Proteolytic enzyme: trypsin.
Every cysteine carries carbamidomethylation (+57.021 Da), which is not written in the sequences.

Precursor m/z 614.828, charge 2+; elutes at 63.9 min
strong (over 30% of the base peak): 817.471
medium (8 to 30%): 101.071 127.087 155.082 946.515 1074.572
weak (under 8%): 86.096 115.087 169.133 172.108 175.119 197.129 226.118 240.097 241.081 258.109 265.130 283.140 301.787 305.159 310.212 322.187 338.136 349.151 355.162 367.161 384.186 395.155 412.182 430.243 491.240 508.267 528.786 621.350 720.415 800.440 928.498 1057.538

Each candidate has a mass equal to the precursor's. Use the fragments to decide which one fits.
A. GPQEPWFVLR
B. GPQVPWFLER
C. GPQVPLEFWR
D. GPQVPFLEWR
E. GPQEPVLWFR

Choice E (GPQEPVLWFR).

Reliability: 0.99
Fragment annotation: 175.119 y1, 322.187 y2, 508.267 y3, 621.350 y4, 720.415 y5, 817.471 y6, 946.515 y7, 1074.572 y8, 155.082 b2, 283.140 b3, 412.182 b4, 305.159 y2-NH3, 491.240 y3-NH3, 800.440 y6-NH3, 928.498 y7-H2O, 1057.538 y8-NH3, 528.786 y8-H2O++, 265.130 b3-H2O, 395.155 b4-NH3, 127.087 a2, 384.186 a4, 169.133 int. PV-CO, 197.129 int. PV, 226.118 int. PQ, 240.097 int. QE-H2O, 258.109 int. QE, 310.212 int. PVL, 355.162 int. PQE, 86.096 immonium L/I, 101.071 immonium Q